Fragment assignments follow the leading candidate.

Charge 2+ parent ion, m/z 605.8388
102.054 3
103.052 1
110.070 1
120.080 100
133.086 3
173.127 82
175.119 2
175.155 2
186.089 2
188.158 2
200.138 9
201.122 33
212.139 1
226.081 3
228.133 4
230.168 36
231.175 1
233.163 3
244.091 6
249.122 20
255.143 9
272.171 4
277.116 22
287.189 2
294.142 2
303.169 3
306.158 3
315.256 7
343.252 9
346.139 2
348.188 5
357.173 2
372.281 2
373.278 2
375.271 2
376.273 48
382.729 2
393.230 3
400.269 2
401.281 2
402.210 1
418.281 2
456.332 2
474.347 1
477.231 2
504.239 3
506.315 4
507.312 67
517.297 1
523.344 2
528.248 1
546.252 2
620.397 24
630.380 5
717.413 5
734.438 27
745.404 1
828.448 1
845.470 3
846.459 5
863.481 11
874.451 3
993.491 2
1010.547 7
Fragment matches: y_1 376.27, y_2 507.31, y_3 620.40, y_4 734.44, y_5 863.48, y_6 1010.55, b_2 201.12, b_3 348.19, b_4 477.23, y_4-NH3 717.41, y_5-H2O 845.47, y_5-NH3 846.46, a_2 173.13, int. NL-CO 200.14, int. EN-H2O 226.08, int. NL 228.13, int. EN 244.09, int. FE-CO 249.12, int. FE 277.12, int. ENL 357.17, int. IFEN 504.24, Imm-E 102.05, Imm-F 120.08, whole tag 230.17
Candidates, best first:
1. SIFENLMK[+229.1629] - 0.99
Calculated monoisotopic mass: 1209.6630 Da
Mass error: +0.0 ppm
Share of listed intensity explained: 84%
Backbone bonds with an ion: 6 of 7
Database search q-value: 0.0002
Neutral mass: 1209.663 Da
Stretches of unproven order: S1-I2

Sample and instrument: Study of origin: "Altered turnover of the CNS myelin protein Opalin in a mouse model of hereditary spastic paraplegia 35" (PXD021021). Biological source: Mus musculus. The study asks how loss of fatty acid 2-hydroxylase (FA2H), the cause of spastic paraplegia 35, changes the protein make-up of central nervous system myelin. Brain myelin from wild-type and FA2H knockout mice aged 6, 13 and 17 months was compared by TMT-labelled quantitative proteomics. Sample details: material: brain myelin; mixed conditions: wild type and FA2H knockout at 6, 13 and 17 months. For digestion, trypsin was used. Acquired on LTQ Orbitrap Velos. Fragment peaks have been charge-reduced to 1+ wherever their charge could be determined.